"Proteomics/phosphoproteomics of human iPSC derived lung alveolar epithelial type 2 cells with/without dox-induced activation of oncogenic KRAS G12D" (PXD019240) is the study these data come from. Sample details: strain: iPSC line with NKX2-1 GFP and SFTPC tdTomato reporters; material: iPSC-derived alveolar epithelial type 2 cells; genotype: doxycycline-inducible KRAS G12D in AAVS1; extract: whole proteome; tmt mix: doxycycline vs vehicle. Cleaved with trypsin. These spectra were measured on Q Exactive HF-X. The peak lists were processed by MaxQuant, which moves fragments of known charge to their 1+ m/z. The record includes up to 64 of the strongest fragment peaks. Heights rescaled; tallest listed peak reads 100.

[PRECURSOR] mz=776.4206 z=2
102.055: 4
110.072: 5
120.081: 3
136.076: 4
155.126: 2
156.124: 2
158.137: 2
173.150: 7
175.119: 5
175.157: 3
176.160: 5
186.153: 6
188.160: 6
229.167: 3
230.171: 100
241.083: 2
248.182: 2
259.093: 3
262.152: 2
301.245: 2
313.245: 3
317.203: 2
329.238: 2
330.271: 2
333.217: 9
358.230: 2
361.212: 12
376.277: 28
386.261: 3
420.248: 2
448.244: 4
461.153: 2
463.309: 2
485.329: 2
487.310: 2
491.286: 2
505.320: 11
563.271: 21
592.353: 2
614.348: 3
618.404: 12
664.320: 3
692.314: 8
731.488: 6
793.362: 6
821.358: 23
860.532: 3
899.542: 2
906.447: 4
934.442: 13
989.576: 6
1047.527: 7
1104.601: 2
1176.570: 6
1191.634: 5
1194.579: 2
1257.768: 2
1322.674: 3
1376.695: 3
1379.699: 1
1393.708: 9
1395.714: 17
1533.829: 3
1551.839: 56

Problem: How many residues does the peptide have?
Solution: Residue count: 9.

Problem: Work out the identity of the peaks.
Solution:
- 376.277: y(1)+ +K(+229.16)
- 505.320: y(2)+ +E
- 618.404: y(3)+ +L
- 731.488: y(4)+ +I
- 860.532: y(5)+ +E
- 989.576: y(6)+ +E
- 1104.601: y(7)+ +D
- 1191.634: y(8)+ +S
- 361.212: b(1)+ +(+229.16)-M
- 448.244: b(2)+ +S
- 563.271: b(3)+ +D
- 692.314: b(4)+ +E
- 821.358: b(5)+ +E
- 934.442: b(6)+ +I
- 1047.527: b(7)+ +L
- 1176.570: b(8)+ +E
- 487.310: y(2)-H2O+
- 333.217: a(1)+
- 420.248: a(2)+
- 664.320: a(4)+
- 793.362: a(5)+
- 906.447: a(6)+
- 1551.839: precursor+
- 461.153: int(SDEE)
- 102.055: imm. E
- 230.171: cleaved tag

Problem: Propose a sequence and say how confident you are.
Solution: (+229.16)-MSDEEILEK(+229.16) [0.99]

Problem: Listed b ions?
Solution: b1, b2, b3, b4, b5, b6, b7 and b8.